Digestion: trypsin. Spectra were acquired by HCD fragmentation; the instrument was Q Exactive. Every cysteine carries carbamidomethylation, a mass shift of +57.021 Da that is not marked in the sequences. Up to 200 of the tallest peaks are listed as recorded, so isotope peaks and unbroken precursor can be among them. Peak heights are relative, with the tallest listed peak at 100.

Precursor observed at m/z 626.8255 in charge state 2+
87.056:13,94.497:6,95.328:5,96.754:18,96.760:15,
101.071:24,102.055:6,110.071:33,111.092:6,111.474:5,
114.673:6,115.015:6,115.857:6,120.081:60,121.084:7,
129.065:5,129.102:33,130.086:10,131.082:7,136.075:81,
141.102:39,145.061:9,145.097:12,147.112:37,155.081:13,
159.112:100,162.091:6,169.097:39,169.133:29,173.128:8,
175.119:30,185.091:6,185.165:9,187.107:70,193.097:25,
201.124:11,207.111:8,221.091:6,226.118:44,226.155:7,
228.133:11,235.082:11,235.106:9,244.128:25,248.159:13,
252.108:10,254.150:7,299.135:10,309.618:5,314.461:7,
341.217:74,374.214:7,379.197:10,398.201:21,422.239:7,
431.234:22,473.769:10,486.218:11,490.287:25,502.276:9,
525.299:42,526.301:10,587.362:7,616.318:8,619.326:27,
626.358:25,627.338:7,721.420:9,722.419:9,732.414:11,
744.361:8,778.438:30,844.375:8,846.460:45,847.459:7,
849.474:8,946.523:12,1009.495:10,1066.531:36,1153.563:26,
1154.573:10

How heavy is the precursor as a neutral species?
(m/z − 1.00728) × 2 = 1251.636 Da.

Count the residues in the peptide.
A total of 11 residues.

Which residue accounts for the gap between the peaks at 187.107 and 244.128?
Gap: 57.021 | Match: glycine (G) | Residue mass: 57.021

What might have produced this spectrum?
VSGYNLEEITK
Match probability: 99%

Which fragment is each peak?
159.112 (a2), 136.075 (immonium Y), 187.107 (b2), 846.460 (y7), 226.118 (b3-18), 169.097 (b2-18), 147.112 (y1), 1066.531 (y9), 129.102 (y1-18), 619.326 (y5), 1153.563 (y10), 244.128 (b3), 193.097 (internal GY-28), 490.287 (y4), 87.056 (immonium N), 248.159 (y2), 732.414 (y6), 228.133 (internal NL), 486.218 (internal NLEE), 1154.573 (y10 iso1), 130.086 (y1-17), 145.061 (internal SG), 616.318 (b6-18), 847.459 (y7 iso1), 221.091 (internal GY), 102.055 (immonium E)

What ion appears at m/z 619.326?
m/z 619.326, ion y5, the last 5 residues (EEITK), charge 1+.